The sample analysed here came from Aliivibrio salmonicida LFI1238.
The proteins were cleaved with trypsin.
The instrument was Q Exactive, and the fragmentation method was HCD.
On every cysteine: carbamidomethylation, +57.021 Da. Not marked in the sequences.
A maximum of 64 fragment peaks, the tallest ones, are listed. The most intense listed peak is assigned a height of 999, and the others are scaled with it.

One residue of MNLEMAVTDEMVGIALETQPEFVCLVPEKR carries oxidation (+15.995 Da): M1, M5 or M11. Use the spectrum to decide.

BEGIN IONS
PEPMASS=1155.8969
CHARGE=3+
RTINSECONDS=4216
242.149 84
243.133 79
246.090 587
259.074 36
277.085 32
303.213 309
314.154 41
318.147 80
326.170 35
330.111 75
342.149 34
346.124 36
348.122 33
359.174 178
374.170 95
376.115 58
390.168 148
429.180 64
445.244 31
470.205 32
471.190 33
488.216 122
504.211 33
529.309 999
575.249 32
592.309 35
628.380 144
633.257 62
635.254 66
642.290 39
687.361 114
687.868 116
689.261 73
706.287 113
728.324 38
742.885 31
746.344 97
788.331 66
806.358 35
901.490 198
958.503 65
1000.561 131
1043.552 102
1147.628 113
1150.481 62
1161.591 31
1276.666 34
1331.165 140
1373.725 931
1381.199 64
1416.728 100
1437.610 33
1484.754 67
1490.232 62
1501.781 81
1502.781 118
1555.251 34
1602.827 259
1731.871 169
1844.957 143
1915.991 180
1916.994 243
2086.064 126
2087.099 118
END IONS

site: M5 | peptide: MNLEM[Oxidation]AVTDEMVGIALETQPEFVCLVPEKR. Compatible with b2 at 246.090, b3 at 359.174 and b4 at 488.216: M5. Not compatible: M1. A fit to b5 at 635.254, b6 at 706.287 and y23^2 at 1331.165 is obtained with M5 and not with M11.

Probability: 99%
Fragment annotation: 529.309 -> y4; 1373.725 -> y11; 246.090 -> b2; 303.213 -> y2; 1602.827 -> y13; 1916.994 -> y16+i; 901.490 -> y7; 1915.991 -> y16; 359.174 -> b3; 1731.871 -> y14; 390.168 -> int. LEM[Oxidation]; 628.380 -> y5; 1844.957 -> y15; 1331.165 -> y23^2; 1000.561 -> y8; 488.216 -> b4; 1502.781 -> y12+i; 687.868 -> y11^2+i; 687.361 -> y11^2; 1147.628 -> y9; 706.287 -> b6; 1043.552 -> y18^2; 374.170 -> int. PEF; 242.149 -> int. GIA; 1501.781 -> y12; 318.147 -> int. M[Oxidation]AV; 243.133 -> int. LE; 330.111 -> int. EM[Oxidation]A-H2O; 689.261 -> b6-NH3; 1484.754 -> y12-NH3; 635.254 -> b5; 788.331 -> b7-NH3; 958.503 -> y16^2; 1150.481 -> b10; 376.115 -> int. DEM; 642.290 -> b6-CH4SO; 259.074 -> int. EM[Oxidation]-H2O; 346.124 -> int. TDE; 326.170 -> int. VPE; 342.149 -> b3-NH3; 1276.666 -> y10; 504.211 -> int. NLEM[Oxidation]; 471.190 -> b4-NH3; 1437.610 -> b13; 348.122 -> int. EM[Oxidation]A; 470.205 -> b4-H2O; 277.085 -> int. EM[Oxidation]; 742.885 -> y12-NH3^2